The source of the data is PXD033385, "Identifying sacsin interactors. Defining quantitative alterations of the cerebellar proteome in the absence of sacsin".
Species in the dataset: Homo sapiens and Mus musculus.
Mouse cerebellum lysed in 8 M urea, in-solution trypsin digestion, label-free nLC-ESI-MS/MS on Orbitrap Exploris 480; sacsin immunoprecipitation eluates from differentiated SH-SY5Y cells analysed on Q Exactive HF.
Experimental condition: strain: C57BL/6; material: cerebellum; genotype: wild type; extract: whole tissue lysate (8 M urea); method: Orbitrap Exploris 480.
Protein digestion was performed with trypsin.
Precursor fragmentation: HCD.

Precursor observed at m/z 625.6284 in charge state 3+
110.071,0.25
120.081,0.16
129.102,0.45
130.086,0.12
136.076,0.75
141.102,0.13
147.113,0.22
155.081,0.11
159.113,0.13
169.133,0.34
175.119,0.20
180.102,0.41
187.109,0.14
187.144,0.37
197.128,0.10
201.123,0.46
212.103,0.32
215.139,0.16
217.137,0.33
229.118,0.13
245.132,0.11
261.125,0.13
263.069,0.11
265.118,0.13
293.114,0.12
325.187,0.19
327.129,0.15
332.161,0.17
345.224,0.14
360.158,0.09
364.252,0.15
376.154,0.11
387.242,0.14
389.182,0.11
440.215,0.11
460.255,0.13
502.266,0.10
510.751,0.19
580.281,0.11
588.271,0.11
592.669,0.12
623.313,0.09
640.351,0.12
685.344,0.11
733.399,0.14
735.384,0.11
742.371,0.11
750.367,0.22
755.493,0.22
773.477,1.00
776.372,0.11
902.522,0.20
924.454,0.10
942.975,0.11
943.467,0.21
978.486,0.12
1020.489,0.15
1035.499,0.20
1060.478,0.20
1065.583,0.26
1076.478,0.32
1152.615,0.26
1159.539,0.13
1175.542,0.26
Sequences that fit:
#1 IM(ox)DPNIVGNEH(ox)YDVAR [highly likely]
Precursor error: +0.3 ppm | Cleavages seen: 9 of 15 | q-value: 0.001 | Protein: ATP synthase F(1) complex catalytic subunit beta, mitochondrial (Atp5f1b, P56480) | Location: 407-422 | Protein's organism: Mus musculus | Order not shown by the fragments: I1-M2, P4-I6, G8-E10, V14-A15
Labelled peaks: imm Y 136.08 | y9 1076.48 | y10 1175.54 | imm H 110.07 | y13++ 750.37 | y1 175.12 | int. PNI 325.19 | int. DPN 327.13 | y3 345.22 | b2 261.13 | y4 460.26 | int. DPNI 440.22 | y6 776.37 | b3 376.15 | y10++ 588.27 | b2-CH4SO 197.13 | y5 623.31